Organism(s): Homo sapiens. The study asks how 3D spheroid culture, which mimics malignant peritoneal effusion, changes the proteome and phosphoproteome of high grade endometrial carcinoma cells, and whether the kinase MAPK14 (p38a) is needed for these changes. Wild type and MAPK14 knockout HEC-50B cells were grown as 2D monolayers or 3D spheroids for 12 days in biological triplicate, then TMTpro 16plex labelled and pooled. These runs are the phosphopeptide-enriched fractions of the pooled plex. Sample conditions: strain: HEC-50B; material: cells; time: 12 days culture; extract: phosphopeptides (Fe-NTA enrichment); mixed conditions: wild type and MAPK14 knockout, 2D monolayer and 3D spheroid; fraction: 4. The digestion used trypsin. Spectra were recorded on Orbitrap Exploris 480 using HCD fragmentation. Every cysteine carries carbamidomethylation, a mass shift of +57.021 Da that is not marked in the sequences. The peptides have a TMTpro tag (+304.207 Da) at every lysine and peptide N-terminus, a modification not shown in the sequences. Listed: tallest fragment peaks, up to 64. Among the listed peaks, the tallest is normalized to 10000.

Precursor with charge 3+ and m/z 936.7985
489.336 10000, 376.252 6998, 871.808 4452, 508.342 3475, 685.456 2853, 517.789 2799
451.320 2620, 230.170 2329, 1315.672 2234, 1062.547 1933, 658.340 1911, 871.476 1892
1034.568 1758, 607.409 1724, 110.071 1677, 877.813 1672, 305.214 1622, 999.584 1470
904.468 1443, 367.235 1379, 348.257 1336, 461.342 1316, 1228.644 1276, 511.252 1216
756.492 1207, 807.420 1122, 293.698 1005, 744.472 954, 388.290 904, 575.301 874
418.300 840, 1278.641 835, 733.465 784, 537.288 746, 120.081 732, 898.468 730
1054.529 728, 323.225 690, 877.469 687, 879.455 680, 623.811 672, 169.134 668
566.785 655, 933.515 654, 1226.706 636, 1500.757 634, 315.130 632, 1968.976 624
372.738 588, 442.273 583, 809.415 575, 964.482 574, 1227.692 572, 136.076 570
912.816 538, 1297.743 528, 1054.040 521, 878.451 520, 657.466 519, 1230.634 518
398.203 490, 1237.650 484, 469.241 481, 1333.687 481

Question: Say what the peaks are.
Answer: whole tag = 305.214; int AQD = 315.130; a1 = 348.257; y4-H3PO4 2+ = 367.235; b1 = 376.252; y1 = 451.320; a2 = 461.342; b2 = 489.336; y2 = 508.342; int PVAQD = 511.252; y6-H3PO4 2+ = 517.789; y7-H3PO4 2+ = 575.301; a4 = 657.466; b4 = 685.456; y4-H3PO4 = 733.465; b5 = 756.492; b7 = 999.584; y6-H3PO4 = 1034.568; b9 = 1226.706; b10 = 1297.743

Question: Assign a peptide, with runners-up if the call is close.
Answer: AIPVAQDLNAPS(ph)DWDS(ph)RGK
Estimated confidence: highly likely, 90%

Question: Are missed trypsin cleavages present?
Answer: 1 skipped, after R17.

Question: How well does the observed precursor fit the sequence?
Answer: Since the calculated m/z is 936.7920, the error works out to +6.9 ppm.